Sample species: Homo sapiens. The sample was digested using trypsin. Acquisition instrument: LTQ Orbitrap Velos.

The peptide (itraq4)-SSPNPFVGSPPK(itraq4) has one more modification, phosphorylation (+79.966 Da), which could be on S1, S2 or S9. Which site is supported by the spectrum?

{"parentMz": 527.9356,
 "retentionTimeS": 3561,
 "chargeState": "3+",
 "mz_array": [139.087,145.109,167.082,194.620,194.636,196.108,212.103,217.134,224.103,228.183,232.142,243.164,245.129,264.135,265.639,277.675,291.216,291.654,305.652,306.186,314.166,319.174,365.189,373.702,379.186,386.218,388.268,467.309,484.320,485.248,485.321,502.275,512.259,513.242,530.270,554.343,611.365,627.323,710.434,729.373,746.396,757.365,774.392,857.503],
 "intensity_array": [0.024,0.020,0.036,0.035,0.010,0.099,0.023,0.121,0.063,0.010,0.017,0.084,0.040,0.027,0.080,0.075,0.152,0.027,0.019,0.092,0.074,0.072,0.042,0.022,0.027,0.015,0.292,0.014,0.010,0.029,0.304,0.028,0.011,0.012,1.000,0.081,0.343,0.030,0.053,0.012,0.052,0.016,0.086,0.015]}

The modification sits at S9, so the peptide is (itraq4)-SSPNPFVGS(ph)PPK(itraq4). The modification must be on S9, not on S2, to fit b2 at 319.174, b4 at 530.270 and b6 at 774.392. The modification must be on S9, not on S1, to fit b2 at 319.174, b4 at 530.270 and b6 at 774.392.

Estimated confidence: 0.99
Annotated peaks:
ion	m/z
y1	291.216
y2	388.268
y2^2	194.636
y3	485.321
y3^2	243.164
b1	232.142
b2	319.174
b4	530.270
b5	627.323
b6	774.392
y3-H2O	467.309
y4-H3PO4	554.343
y4-H3PO4^2	277.675
y5-H3PO4	611.365
y5-H3PO4^2	306.186
y6-H3PO4	710.434
y7-H3PO4	857.503
b4-H2O	512.259
b4-NH3	513.242
b6-NH3	757.365
a4	502.275
a6	746.396
int(PN)	212.103
int(PF-CO)	217.134
int(PF)	245.129
intact tag	145.109